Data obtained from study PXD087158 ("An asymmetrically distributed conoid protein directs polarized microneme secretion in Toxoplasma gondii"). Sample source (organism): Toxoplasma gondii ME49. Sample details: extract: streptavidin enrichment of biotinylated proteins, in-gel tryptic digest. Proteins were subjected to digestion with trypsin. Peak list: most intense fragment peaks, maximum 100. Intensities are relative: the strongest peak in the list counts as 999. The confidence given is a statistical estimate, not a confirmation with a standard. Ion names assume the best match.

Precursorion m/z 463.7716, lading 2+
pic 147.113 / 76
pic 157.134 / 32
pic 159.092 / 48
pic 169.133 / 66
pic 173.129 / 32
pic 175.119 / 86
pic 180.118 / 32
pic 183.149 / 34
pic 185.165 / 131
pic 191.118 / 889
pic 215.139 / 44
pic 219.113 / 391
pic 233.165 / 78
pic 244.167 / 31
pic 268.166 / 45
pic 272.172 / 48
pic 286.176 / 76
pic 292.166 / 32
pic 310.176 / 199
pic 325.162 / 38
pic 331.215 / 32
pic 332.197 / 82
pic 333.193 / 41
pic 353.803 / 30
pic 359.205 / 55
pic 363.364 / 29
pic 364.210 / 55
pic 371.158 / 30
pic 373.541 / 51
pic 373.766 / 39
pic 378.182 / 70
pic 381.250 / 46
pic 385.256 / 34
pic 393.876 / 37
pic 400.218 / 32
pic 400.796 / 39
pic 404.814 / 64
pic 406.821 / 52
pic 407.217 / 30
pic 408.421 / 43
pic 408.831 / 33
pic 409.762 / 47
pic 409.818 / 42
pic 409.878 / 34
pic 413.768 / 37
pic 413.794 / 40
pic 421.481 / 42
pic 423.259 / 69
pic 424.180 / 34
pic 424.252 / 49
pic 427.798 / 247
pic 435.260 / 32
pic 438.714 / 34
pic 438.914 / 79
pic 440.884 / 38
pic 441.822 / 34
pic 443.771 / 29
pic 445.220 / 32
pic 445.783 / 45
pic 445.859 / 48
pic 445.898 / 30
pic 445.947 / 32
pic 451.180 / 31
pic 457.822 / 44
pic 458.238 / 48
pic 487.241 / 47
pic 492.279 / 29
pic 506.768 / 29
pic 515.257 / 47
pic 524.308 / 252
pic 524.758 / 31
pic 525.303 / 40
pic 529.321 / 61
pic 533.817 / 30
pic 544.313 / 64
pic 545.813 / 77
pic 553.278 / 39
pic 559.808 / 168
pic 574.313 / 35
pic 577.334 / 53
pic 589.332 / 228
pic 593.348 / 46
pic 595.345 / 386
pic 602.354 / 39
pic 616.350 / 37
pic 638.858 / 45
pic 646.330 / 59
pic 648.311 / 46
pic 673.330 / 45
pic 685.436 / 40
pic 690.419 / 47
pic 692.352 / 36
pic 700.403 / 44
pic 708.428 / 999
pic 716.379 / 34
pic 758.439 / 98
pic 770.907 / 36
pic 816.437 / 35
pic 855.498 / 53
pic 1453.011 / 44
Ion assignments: 147.113 is y1 | 310.176 is y2 | 423.259 is y3 | 524.308 is y4 | 595.345 is y5 | 708.428 is y6 | 855.498 is y7 | 219.113 is b2 | 332.197 is b3 | 292.166 is y2-H2O | 577.334 is y5-H2O | 690.419 is y6-H2O | 191.118 is a2 | 215.139 is internal TL | 268.166 is internal LAT-H2O | 286.176 is internal LAT
ID: AFLATLYK (0.99)
Formula: C46H71N9O11; Monoisotopic mass: 925.5273 Da; Share of listed intensity explained: 47%; Backbone bonds with an ion: 7 of 7; Protein match: Pantoate--beta-alanine ligase (TGME49_265870, S8EZ77); Protein positions: 730-737; Residues whose order the peaks leave open: none